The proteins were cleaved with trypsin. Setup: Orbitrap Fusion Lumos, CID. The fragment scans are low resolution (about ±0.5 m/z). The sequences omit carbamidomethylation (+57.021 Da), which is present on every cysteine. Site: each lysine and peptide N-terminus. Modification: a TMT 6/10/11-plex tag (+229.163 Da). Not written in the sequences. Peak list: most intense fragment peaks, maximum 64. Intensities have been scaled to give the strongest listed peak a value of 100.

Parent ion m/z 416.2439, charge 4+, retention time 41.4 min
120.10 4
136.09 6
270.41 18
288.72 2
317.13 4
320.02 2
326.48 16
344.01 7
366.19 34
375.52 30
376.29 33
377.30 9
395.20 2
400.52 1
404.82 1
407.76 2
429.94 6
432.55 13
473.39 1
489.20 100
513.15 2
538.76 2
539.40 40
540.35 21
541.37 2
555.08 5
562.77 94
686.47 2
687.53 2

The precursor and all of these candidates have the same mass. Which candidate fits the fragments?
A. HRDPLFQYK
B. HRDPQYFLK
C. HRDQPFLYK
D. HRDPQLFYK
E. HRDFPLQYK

HRDPQLFYK, choice D. Totals of matched b and y ions: 10 for A, 8 for B, 12 for C, 15 for D and 9 for E.

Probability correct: 0.99
Assigned peaks: imm. F 120.10; imm. Y 136.09; y2(2+) 270.41; b3(2+) 320.02; b6(3+) 326.48; y3(2+) 344.01; b7(3+) 375.52; y1 376.29; y1 13C 377.30; b8(3+) 429.94; b5(2+) 432.55; b6(2+) 489.20; y2 539.40; b7(2+) 562.77